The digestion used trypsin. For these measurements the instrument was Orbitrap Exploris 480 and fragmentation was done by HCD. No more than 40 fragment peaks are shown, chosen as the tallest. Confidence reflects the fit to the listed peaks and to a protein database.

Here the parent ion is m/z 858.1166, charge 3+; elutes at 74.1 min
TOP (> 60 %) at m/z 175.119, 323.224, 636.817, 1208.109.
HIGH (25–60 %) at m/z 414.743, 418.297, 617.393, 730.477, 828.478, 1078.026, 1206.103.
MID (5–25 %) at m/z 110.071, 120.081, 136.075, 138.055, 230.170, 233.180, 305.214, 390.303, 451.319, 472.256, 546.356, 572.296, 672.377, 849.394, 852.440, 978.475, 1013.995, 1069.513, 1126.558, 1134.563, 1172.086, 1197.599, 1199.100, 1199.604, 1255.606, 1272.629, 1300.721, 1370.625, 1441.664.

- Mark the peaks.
  y1 175.12; intact tag 305.21; a1 390.30; y7 2+ 414.74; b1 418.30; y8 2+ 472.26; b2 546.36; y10 2+ 572.30; b3 617.39; y11 2+ 636.82; y6 672.38; b4 730.48; y7 828.48; y15-NH3 2+ 849.39; prec-NH3 3+ 852.44; y17 2+ 978.48; y18 2+ 1014.00; y19-NH3 2+ 1069.51; y19 2+ 1078.03; y10-NH3 1126.56; b19 2+ 1199.60; y11-NH3 1255.61; y11 1272.63; b9 1300.72; y12-NH3 1370.63; y13-NH3 1441.66

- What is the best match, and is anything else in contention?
  (tmtpro)-IQALQQQADEAEDRAQGLQR (confidence 99%)

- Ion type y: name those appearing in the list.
  y1, y6, y7, y8, y10, y11, y17, y18 and y19.

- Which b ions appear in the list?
  b1, b2, b3, b4, b9 and b19.

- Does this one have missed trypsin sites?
  After R14; 1 in total.

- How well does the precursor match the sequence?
  The calculated value is m/z 858.1181, and the resulting error is -1.8 ppm.